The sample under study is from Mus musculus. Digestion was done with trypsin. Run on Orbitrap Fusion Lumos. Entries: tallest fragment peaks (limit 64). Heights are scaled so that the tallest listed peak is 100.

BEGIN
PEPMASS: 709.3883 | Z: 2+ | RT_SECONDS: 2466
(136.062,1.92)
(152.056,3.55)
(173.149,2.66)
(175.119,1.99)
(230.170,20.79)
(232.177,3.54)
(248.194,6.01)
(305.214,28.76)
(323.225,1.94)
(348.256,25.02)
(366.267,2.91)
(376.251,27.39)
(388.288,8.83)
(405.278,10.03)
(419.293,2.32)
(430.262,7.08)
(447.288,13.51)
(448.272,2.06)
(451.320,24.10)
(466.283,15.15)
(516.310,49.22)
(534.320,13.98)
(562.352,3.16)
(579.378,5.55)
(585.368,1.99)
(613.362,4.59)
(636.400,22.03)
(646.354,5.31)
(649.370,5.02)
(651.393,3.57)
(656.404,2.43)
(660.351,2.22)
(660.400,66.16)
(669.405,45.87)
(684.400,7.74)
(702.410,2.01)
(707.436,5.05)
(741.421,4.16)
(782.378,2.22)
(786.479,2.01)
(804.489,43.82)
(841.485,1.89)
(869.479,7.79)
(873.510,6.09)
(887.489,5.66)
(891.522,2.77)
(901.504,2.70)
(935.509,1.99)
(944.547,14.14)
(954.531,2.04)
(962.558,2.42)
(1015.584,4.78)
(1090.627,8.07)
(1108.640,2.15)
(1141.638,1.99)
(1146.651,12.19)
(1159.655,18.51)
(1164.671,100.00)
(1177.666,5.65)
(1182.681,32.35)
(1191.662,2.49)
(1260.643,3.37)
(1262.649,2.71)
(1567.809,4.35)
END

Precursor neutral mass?
Subtract 1.00728 from the m/z and multiply the result by 2: 1416.762 Da.

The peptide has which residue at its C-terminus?
Lysine, K.

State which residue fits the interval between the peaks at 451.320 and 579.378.
Between the peaks lies a gap of 128.058, matching glutamine (Q), for which the residue mass is 128.059.

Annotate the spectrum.
451.320 = y1+ +K[+304.2071], 579.378 = y2+ +Q, 636.400 = y3+ +G, 707.436 = y4+ +A, 804.489 = y5+ +P, 376.251 = b1+ +[+304.2071]-A, 447.288 = b2+ +A, 782.378 = b5+ +S[+79.9663]PA, 562.352 = y2-NH3+, 873.510 = y6-H3PO4+, 944.547 = y7-H3PO4+, 516.310 = b3-H3PO4+, 613.362 = b4-H3PO4+, 684.400 = b5-H3PO4+, 741.421 = b6-H3PO4+, 869.479 = b7-H3PO4+, 348.256 = a1+, 419.293 = a2+, 660.400 = parent-H3PO4++, 305.214 = cleaved tag

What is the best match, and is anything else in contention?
{"[+304.2071]-AAS[+79.9663]PAGQK[+304.2071]": 0.99}

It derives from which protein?
Centromere protein C (Cenpc, P49452), residues 143 to 150; it is shared, with other genes numbering 1.

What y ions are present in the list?
y1, y2, y3, y4 and y5.

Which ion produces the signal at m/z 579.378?
Ion: y2+. m/z: 579.378. Corresponds to the last 2 residues (QK), charge 1+.